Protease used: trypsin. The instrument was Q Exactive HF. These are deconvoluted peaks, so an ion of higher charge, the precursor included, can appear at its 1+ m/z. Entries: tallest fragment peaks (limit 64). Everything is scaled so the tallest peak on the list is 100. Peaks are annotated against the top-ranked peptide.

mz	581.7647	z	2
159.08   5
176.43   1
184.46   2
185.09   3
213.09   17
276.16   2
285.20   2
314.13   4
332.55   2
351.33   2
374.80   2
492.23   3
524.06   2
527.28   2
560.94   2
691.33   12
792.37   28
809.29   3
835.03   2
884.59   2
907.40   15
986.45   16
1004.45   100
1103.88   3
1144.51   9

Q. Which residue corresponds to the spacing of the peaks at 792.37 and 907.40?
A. With a residue mass of 115.03, aspartate (D) matches the gap of 115.03.

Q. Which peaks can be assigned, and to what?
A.
- 276.16: y_2
- 492.23: y_4
- 691.33: y_7
- 792.37: y_8
- 907.40: y_9
- 1004.45: y_10
- 159.08: b_2
- 986.45: y_10-H2O
- 185.09: PD-CO internal
- 213.09: PD internal
- 314.13: TPD internal

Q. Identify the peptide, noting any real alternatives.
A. GTPDTGAASEEK
How sure: 99%

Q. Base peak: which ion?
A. m/z: 1004.45 | Ion: y_10 | Description: the last 10 residues (PDTGAASEEK), charge 1+

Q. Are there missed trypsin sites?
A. No missed sites.

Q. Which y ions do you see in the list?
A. y2, y4, y7, y8, y9 and y10.

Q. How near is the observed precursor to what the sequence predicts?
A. m/z calculated: 581.7648. Resulting error: -0.1 ppm.